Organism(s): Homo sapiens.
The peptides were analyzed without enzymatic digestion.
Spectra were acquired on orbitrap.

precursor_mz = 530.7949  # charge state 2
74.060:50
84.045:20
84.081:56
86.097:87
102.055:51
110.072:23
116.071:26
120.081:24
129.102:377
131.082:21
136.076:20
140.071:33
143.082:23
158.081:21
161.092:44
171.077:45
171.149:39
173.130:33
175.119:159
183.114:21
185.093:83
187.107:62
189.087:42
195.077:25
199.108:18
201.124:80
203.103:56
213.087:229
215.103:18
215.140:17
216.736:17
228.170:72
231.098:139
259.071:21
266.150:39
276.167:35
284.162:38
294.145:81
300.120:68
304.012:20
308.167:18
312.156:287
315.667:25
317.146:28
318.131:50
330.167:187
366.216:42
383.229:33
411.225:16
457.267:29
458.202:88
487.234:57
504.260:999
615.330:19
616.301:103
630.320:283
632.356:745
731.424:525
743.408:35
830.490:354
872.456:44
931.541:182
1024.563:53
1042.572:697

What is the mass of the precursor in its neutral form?
The value is 1059.575 Da, the product of (m/z − 1.00728) and 2.

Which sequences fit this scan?
ETVVKPMTR
P(correct): 99%

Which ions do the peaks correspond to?
m/z 175.119: y1
m/z 276.167: y2
m/z 504.260: y4
m/z 632.356: y5
m/z 731.424: y6
m/z 366.216: y6++
m/z 830.490: y7
m/z 931.541: y8
m/z 231.098: b2
m/z 330.167: b3
m/z 487.234: y4-NH3
m/z 615.330: y5-NH3
m/z 308.167: y5-NH3++
m/z 457.267: y8-H2O++
m/z 213.087: b2-H2O
m/z 312.156: b3-H2O
m/z 411.225: b4-H2O
m/z 102.055: a1
m/z 203.103: a2
m/z 173.130: int(TV-CO)
m/z 183.114: int(TV-H2O)
m/z 201.124: int(TV)
m/z 228.170: int(VK)
m/z 74.060: immonium T
m/z 84.045: immonium E-H2O
m/z 84.081: immonium K-NH3